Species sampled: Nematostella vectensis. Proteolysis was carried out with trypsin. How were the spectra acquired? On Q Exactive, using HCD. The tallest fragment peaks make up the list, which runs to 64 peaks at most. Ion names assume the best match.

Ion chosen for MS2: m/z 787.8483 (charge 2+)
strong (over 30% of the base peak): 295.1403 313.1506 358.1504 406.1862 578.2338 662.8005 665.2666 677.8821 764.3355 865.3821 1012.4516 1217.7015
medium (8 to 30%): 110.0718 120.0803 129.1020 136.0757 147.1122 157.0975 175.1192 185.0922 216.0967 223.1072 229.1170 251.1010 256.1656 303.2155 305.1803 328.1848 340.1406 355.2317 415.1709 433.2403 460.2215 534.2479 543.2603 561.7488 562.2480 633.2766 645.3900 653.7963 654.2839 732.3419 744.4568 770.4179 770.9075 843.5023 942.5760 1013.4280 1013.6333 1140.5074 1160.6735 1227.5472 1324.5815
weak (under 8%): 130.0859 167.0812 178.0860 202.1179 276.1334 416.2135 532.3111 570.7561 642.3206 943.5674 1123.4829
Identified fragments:
y1+ +R 175.1192
y3+ +C[+57.0215]A 406.1862
y5+ +GD 578.2338
y6+ +S 665.2666
y7+ +V 764.3355
y8+ +T 865.3821
y9+ +F 1012.4516
y10+ +Q 1140.5074
y10++ 570.7561
y11+ +S 1227.5472
y12+ +P 1324.5815
y12++ 662.8005
b2+ +YS 251.1010
y10-NH3+ 1123.4829
y10-H2O++ 561.7488
y10-NH3++ 562.2480
y12-H2O++ 653.7963
y12-NH3++ 654.2839
a2+ 223.1072
int. SP-CO 157.0975
int. SP-H2O 167.0812
int. SP 185.0922
int. SQ 216.0967
int. QF 276.1334
int. PSQ-H2O 295.1403
int. PSQ 313.1506
int. PSQF 460.2215
immonium F 120.0803
immonium Y 136.0757
Sequence: YSPSQFTVSGDC[+57.0215]AR (secure, 99%)
Modified residues: carbamidomethylation on C12 | Elemental formula: C66H99N19O24S | Intensity explained: 61% | Bond coverage: 10 of 13 | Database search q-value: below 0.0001 | Source protein: Catalase immune-responsive domain-containing protein (NEMVEDRAFT_v1g103340, A7S3Q8) | Protein positions: 20-33 | Measured neutral mass: 1573.682 Da